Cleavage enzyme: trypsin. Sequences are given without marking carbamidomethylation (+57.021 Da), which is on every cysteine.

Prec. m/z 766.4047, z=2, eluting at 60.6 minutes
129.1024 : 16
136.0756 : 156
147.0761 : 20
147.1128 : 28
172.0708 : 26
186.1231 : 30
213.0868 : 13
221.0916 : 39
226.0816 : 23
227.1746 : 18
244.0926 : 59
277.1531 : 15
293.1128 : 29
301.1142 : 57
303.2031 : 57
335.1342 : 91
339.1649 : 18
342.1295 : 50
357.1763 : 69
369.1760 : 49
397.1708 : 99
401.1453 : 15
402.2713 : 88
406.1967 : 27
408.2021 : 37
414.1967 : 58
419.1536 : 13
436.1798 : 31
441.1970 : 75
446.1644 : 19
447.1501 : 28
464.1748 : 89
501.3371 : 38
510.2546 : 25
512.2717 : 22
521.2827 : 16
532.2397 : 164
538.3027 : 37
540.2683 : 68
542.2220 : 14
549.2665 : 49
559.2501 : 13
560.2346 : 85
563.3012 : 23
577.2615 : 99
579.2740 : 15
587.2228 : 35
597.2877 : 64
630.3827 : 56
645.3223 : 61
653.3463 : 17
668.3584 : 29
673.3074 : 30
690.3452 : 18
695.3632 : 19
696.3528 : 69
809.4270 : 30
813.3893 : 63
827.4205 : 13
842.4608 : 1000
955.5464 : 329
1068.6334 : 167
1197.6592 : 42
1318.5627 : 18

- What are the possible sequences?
  - YGNELIPDEVVGVK - 99%

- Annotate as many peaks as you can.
  y1-18 = 129.1024; Imm-Y = 136.0756; y1 = 147.1128; int. GN = 172.0708; int. PD = 213.0868; b2 = 221.0916; int. NE-18 = 226.0816; int. LI = 227.1746; int. NE = 244.0926; int. GNE = 301.1142; y3 = 303.2031; b3 = 335.1342; int. NEL-18 = 339.1649; int. PDE = 342.1295; int. NEL = 357.1763; y4 = 402.2713; int. GNEL = 414.1967; a4 = 436.1798; int. PDEV = 441.1970; b4-18 = 446.1644; b4-17 = 447.1501; b4 = 464.1748; y5 = 501.3371; int. PDEVV = 540.2683; a5 = 549.2665; b5-18 = 559.2501; b5-17 = 560.2346; b5 = 577.2615; int. PDEVVG = 597.2877; y6 = 630.3827; b6 = 690.3452; y8 = 842.4608; y9 = 955.5464; y10 = 1068.6334